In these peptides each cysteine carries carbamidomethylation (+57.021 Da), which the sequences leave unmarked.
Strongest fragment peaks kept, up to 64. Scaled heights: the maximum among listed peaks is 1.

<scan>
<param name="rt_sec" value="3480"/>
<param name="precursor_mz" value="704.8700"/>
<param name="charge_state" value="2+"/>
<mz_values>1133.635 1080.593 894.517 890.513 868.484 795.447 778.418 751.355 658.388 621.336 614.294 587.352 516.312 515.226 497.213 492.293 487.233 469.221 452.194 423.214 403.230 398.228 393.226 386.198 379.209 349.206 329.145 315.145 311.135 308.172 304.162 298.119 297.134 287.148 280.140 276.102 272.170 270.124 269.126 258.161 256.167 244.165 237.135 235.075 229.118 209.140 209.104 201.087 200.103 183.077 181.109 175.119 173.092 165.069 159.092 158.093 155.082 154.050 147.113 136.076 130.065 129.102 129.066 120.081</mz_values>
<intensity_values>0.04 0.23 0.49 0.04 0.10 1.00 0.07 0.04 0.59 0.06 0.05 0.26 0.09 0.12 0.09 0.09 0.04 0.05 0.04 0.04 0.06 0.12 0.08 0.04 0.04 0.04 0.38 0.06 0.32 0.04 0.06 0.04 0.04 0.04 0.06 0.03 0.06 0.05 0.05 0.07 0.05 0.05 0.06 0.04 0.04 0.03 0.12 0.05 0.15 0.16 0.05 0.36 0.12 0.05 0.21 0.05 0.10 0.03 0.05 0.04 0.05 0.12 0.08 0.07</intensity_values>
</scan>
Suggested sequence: EAQWVHAALVER - 0.99
PTMs: none
Monoisotopic mass: 1407.7259 Da
Matched intensity: 79%
Taxon: Proteus mirabilis
Residues whose order the peaks leave open: E1-A2
Assigned peaks:
795.447	y7
658.388	y6
894.517	y8
329.145	b3
175.119	y1
311.135	b3-H2O
587.352	y5
1080.593	y9
159.092	imm W
183.077	b2-H2O
200.103	int. AQ
398.228	y7++
173.092	a2
209.104	int. HA
515.226	b4
516.312	y4
497.213	b4-H2O
393.226	int. HAAL
778.418	y7-NH3
403.230	y3
237.135	int. VH
280.140	int. HAA
304.162	y2
315.145	int. QW
201.087	b2
256.167	int. AAL
181.109	int. HA-CO
158.093	y1-NH3
614.294	b5
487.233	a4
423.214	int. WVH
229.118	int. VE
308.172	int. VHA
379.209	int. VHAA
751.355	b6
209.140	int. VH-CO

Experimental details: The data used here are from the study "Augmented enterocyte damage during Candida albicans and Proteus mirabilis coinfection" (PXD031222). Species listed for the study: Candida albicans and Proteus mirabilis HI4320. The proteins had been digested by trypsin. Recorded on Q Exactive HF.